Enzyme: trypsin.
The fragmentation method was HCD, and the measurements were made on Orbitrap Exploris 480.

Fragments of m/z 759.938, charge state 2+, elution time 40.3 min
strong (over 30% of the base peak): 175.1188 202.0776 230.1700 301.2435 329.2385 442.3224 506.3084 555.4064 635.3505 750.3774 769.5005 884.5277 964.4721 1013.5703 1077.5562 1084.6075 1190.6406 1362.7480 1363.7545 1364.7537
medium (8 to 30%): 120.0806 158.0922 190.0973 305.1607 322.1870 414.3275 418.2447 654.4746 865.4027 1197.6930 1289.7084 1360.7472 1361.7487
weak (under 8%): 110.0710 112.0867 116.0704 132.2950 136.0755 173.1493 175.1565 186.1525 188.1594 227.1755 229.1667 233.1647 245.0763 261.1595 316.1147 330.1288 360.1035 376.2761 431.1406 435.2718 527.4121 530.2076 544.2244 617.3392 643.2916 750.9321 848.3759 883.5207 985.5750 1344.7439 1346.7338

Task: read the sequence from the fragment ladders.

Precursor m/z 759.938, charge 2+, neutral mass 1517.861 Da.

For the y series, read from the C-terminus and start from water plus a proton (19.018):
y1 175.1188: +156.1010 = R
y2 322.1870: +147.0682 = F
y3 435.2718: +113.0848 = L/I
y4 506.3084: +71.0366 = A
y5 635.3505: +129.0421 = E
y6 750.3774: +115.0269 = D
y7 865.4027: +115.0253 = D
y8 964.4721: +99.0694 = V
y9 1077.5562: +113.0841 = L/I
y10 1190.6406: +113.0844 = L/I
Subtracting the last y ion from MH+: 328.23 = V with the terminal +229.16

b ions in order from the N-terminus, measured from a proton (1.007):
b1 329.2385: +328.2312 = V with the terminal +229.16
b2 442.3224: +113.0839 = L/I
b3 555.4064: +113.0840 = L/I
b4 654.4746: +99.0682 = V
b5 769.5005: +115.0259 = D
b6 884.5277: +115.0272 = D
b7 1013.5703: +129.0426 = E
b8 1084.6075: +71.0372 = A
b9 1197.6930: +113.0855 = L/I
From the final b ion to the whole peptide (MH+ minus water): 303.17 = a gap (could be F + R, in either order)

The match is (+229.16)-VIIVDDEALFR (calculated mass 1517.866 Da). The ladders do not distinguish L from I.

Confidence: 99%
Identified fragments:
112.0867: immonium R-NH3
120.0806: immonium F
158.0922: y1-NH3
175.1188: y1
227.1755: internal II
230.1700: tag ion
233.1647: internal LF-CO
245.0763: internal DE
261.1595: internal LF
301.2435: a1
305.1607: y2-NH3
316.1147: internal DEA
322.1870: y2
329.2385: b1
330.1288: internal VDD
360.1035: internal DDE
414.3275: a2
418.2447: y3-NH3
431.1406: internal DDEA
435.2718: y3
442.3224: b2
506.3084: y4
527.4121: a3
555.4064: b3
617.3392: y5-H2O
635.3505: y5
654.4746: b4
750.3774: y6
750.9321: prec-H2O(2+)
769.5005: b5
848.3759: y7-NH3
865.4027: y7
884.5277: b6
964.4721: y8
985.5750: a7
1013.5703: b7
1077.5562: y9
1084.6075: b8
1190.6406: y10
1197.6930: b9